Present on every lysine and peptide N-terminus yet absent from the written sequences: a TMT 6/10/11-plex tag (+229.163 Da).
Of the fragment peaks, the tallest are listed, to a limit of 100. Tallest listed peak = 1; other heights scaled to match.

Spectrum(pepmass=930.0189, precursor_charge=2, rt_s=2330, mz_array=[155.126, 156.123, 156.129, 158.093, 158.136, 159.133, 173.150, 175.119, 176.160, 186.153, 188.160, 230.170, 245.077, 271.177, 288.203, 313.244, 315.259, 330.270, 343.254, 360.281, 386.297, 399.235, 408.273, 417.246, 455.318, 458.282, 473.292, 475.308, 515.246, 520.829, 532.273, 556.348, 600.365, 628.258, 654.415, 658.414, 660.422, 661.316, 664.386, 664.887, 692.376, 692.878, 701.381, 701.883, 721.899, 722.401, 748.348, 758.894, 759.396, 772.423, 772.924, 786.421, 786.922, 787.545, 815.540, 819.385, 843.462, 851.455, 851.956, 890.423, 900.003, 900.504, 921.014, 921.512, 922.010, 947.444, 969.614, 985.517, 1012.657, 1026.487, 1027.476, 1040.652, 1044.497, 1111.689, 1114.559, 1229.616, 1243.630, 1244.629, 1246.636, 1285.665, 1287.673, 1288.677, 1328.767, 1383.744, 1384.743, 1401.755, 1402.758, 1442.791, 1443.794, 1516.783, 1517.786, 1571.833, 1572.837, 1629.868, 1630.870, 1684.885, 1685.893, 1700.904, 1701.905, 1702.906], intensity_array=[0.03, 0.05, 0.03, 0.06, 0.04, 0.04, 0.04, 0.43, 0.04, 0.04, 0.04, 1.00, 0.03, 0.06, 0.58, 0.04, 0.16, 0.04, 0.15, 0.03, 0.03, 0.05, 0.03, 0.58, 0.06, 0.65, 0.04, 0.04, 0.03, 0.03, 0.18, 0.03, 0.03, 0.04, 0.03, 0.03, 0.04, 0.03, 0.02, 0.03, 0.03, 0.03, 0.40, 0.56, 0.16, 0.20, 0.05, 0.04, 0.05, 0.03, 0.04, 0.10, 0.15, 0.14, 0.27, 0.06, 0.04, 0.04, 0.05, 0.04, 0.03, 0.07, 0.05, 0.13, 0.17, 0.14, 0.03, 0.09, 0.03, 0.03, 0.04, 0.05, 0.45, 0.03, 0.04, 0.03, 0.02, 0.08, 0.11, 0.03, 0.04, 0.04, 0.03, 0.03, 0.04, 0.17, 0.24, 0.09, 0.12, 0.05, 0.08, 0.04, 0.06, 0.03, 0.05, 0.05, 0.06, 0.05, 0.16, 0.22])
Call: IDKPGAASEDELR (99%)
Mods: only the fixed ones
Monoisotopic mass: 1858.0202 Da
Precursor error: +1.6 ppm
Explained intensity: 80%
Backbone bonds with an ion: 12 of 12
Source protein: small monomeric GTPase (Sar1, Q9NFN8)
Position in protein: 147-159
Taxon: Drosophila melanogaster
Observed mass: 1858.023 Da
Order not fixed by the main ion series: none
Peak identities: y1-NH3 = 158.093, y1 = 175.119, intact tag = 230.170, ED internal = 245.077, y2-NH3 = 271.177, y2 = 288.203, a1 = 315.259, b1 = 343.254, y3-H2O = 399.235, y3 = 417.246, KP internal = 455.318, b2 = 458.282, DK internal = 473.292, y4-NH3 = 515.246, b6²⁺ = 520.829, y4 = 532.273, b7²⁺ = 556.348, y5 = 661.316, b9²⁺ = 664.386, b9²⁺ M+1 = 664.887, y11-H2O²⁺ = 692.376, y11-H2O²⁺ M+1 = 692.878, y11²⁺ = 701.381, y11²⁺ M+1 = 701.883, b10²⁺ = 721.899, b10²⁺ M+1 = 722.401, y6 = 748.348, y12²⁺ = 758.894, y12²⁺ M+1 = 759.396, b11²⁺ = 786.421, b11²⁺ M+1 = 786.922, a3 = 787.545, b3 = 815.540, y7 = 819.385, y8 = 890.423, precursor-H2O²⁺ = 921.014, precursor-NH3²⁺ = 921.512, precursor-NH3²⁺ M+1 = 922.010, y9 = 947.444, b5 = 969.614, a6 = 1012.657, y10-H2O = 1026.487, y10-NH3 = 1027.476, b6 = 1040.652, y10 = 1044.497, b7 = 1111.689, y11-H2O = 1383.744, y11-H2O M+1 = 1384.743, y11 = 1401.755, y11 M+1 = 1402.758, b10 = 1442.791, b10 M+1 = 1443.794, y12 = 1516.783, y12 M+1 = 1517.786, b11 = 1571.833, b11 M+1 = 1572.837

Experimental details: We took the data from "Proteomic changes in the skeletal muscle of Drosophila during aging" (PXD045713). The biological material was derived from Drosophila melanogaster. The proteins underwent trypsin digestion. Setup: Orbitrap Fusion, HCD.